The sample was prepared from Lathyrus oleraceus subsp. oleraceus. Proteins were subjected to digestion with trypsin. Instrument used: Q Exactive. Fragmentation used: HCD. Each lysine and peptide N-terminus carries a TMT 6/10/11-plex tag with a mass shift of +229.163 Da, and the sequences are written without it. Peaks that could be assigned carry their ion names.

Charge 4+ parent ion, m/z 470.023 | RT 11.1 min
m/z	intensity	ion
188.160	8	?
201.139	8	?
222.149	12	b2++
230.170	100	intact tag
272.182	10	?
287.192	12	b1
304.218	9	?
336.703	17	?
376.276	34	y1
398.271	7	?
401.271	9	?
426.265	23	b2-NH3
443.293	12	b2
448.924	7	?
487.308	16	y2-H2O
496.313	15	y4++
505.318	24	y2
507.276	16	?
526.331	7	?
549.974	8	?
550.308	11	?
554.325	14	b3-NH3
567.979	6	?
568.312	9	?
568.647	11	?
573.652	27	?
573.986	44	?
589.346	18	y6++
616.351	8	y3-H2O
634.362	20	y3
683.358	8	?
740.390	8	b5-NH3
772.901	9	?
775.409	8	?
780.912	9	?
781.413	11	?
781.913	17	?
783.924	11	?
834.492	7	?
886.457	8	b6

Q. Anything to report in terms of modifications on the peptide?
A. Nope.

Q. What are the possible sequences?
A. GRQEGEKEEK
Conf.: confident, 99%

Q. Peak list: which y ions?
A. y1, y2, y3, y4 and y6.

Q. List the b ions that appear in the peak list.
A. b1, b2 and b6.

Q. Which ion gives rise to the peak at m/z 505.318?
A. The ion observed at m/z 505.318 is y2. It represents the last 2 residues (EK), charge 1+.

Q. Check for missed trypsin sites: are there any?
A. Missed cleavages: 2; C-terminal to R2 and K7.